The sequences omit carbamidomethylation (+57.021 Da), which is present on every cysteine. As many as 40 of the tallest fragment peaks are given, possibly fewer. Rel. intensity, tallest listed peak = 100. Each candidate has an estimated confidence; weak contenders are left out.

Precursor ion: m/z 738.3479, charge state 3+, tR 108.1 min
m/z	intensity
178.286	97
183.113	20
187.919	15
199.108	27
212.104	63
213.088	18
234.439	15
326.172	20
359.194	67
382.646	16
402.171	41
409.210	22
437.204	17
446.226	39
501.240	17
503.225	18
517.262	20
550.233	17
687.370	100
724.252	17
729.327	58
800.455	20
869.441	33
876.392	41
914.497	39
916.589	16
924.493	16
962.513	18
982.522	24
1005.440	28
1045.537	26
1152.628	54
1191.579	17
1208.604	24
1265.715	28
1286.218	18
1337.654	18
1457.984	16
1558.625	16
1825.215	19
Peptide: [+42.0106]-MLDVNNFEYMNIGLASPDK
Assignment confidence: 99%
Modified residues: acetylation on the N-terminus; Formula: C97H149N23O32S2; Mass error: +1.7 ppm; Matched intensity: 48%; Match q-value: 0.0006; Observed mass: 2212.022 Da
Fragment ions: {"internal PD": 213.088, "y3": 359.194, "b3": 402.171, "y4": 446.226, "b4": 501.240, "y5": 517.262, "y7": 687.370, "b6": 729.327, "y8": 800.455, "b7": 876.392, "y9": 914.497, "b8": 1005.440, "y10": 1045.537, "y11-NH3": 1191.579, "y11": 1208.604, "y12": 1337.654}

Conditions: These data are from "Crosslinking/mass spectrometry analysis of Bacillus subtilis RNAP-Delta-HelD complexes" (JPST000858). Proteolytic enzyme: trypsin. Recorded on Orbitrap Fusion Lumos.